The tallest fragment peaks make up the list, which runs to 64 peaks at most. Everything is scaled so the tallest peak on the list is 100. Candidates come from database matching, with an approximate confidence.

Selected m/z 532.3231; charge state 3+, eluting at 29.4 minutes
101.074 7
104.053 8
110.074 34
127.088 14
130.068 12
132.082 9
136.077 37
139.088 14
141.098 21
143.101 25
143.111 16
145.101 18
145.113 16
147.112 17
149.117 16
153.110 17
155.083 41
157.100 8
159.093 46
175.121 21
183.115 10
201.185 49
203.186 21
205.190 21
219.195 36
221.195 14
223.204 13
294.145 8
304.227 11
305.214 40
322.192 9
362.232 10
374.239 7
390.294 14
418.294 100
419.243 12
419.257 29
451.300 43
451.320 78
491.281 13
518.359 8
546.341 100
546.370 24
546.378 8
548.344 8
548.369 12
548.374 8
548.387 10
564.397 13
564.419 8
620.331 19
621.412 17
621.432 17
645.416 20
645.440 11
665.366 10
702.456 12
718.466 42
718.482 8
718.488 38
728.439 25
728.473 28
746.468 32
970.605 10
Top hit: (itraq8)-LQVTMPGIK(itraq8) (90%)
Modifications: an iTRAQ 8-plex tag on the N-terminus and an iTRAQ 8-plex tag on K9
Explained intensity: 23%
Cleavages seen: 7 of 8
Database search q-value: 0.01
Protein match: AHNAK nucleoprotein (AHNAK, A0ABI8ARF9)
Organism: Felis catus
Precursor neutral mass: 1593.947 Da
Fragment annotation: 418.294 [b1], 451.320 [y1], 746.468 [b4], 728.473 [b4-H2O], 645.416 [b3], 621.432 [y3], 390.294 [a1], 564.397 [y2], 718.482 [y4], 104.053 [immonium M], 518.359 [a2]

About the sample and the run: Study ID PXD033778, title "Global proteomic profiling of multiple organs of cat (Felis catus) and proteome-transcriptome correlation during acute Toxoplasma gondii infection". Source species: Felis catus. Sample conditions: time: 7 days post-infection. Digestion enzyme: trypsin. Note that the instrument was TripleTOF 5600.